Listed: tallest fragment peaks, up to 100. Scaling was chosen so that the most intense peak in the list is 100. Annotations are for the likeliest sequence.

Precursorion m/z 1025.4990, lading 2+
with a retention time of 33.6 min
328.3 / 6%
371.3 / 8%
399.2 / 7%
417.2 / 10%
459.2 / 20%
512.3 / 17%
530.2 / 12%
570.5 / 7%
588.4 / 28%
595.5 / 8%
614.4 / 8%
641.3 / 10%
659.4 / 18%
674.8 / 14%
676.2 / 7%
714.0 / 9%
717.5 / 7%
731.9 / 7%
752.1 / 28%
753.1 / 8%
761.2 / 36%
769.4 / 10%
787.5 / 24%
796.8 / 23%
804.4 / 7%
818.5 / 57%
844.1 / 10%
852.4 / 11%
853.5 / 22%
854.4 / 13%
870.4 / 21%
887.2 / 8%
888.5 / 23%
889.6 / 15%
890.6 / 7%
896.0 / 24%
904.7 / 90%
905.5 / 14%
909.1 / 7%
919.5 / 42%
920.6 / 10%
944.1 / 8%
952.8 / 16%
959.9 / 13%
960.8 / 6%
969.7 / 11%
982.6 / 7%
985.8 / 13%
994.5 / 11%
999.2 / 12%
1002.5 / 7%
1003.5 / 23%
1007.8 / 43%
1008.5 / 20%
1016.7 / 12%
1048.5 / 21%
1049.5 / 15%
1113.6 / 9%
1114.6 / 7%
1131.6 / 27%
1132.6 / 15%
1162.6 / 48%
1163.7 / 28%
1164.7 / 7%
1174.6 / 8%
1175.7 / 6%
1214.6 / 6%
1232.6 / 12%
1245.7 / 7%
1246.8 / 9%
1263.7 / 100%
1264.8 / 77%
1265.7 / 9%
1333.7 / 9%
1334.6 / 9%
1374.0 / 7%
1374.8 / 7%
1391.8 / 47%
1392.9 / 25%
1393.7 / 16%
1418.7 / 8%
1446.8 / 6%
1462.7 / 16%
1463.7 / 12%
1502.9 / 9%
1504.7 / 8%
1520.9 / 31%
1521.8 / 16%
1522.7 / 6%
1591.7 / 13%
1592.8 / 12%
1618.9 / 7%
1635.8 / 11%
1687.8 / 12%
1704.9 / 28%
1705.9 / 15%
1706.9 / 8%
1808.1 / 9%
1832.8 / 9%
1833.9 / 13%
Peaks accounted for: y4 (459.2); y5 +E (588.4); y6 +E (717.5); y7 +T (818.5); y8 +T (919.5); y9 +E (1048.5); y10 +N (1162.6); y11 +T (1263.7); y12 +K (1391.8); y13 +E (1520.9); y13^2+ (761.2); y14 +D (1635.8); y16 +TA (1808.1); y16^2+ (904.7); b5 (530.2); b6 +E (659.4); b7 +K (787.5); b8 +T (888.5); b9 +N (1002.5); b10 +E (1131.6); b11 +T (1232.6); b12 +T (1333.7); b13 +E (1462.7); b13^2+ (731.9); b14 +E (1591.7); b15 +I (1704.9); b16 +Q (1832.8); y3-H2O (328.3); y5-H2O (570.5); y11-H2O (1245.7); y12-NH3 (1374.8); y13-H2O (1502.9); y14-NH3 (1618.9); b5-H2O (512.3); b6-H2O (641.3); b7-H2O (769.4); b8-H2O (870.4); b10-H2O (1113.6); b11-H2O (1214.6); b15-NH3 (1687.8); p-H2O^2+ (1016.7); b8 isotope (889.6); y8 isotope (920.6); y9 isotope (1049.5); b10 isotope (1132.6); y10 isotope (1163.7); y11 isotope (1264.8); b12 isotope (1334.6); y12 isotope (1392.9); b13 isotope (1463.7); y13 isotope (1521.8); b14 isotope (1592.8); b15 isotope (1705.9); b16 isotope (1833.9)
Proposed peptide: IETADEKTNETTEEIQAK
Match probability: 0.99
PTMs: none | Precursor mass error: +4.1 ppm | Share of listed intensity explained: 68% | Bonds covered: 14 of 17 | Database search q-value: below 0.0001

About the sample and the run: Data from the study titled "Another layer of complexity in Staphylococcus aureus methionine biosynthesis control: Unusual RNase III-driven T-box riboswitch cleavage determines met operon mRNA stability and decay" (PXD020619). Species: Staphylococcus aureus subsp. aureus str. Newman. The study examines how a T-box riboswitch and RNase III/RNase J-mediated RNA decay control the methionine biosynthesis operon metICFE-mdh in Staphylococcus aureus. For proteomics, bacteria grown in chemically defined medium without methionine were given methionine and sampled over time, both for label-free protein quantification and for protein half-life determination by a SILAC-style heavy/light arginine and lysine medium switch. Sample conditions: strain: Newman; material: cells; medium: chemically defined medium without methionine; treatment: methionine addition after methionine deprivation; dose: 10 mM methionine; time: 240 min after methionine addition; method: Orbitrap Elite, label-free. Digested with trypsin. The fragmentation method was CID. MS2 resolution: low (0.5 m/z tolerance).